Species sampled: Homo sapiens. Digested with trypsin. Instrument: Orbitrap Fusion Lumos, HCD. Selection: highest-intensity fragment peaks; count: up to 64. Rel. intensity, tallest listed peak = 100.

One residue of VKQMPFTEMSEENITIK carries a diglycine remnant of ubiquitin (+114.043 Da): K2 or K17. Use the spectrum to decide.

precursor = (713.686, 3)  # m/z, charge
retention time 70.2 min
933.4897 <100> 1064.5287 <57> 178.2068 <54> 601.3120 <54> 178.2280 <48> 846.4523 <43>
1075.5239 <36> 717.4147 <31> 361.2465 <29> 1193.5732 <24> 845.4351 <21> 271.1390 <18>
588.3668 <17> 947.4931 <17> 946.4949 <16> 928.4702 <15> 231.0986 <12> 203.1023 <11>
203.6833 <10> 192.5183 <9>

The modification is on K2: VK(gg)QMPFTEMSEENITIK. Checked against b4+ at 601.3120, y8+ at 933.4897 and y9+ at 1064.5287: K2 fits, no fit for K17.

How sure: 0.99
What each peak is:
* 203.1023 = int(TE-CO)
* 231.0986 = int(TE)
* 361.2465 = y3+
* 588.3668 = y5+
* 601.3120 = b4+
* 717.4147 = y6+
* 845.4351 = b6+
* 846.4523 = y7+
* 928.4702 = b7-H2O+
* 933.4897 = y8+
* 1064.5287 = y9+
* 1075.5239 = b8+
* 1193.5732 = y10+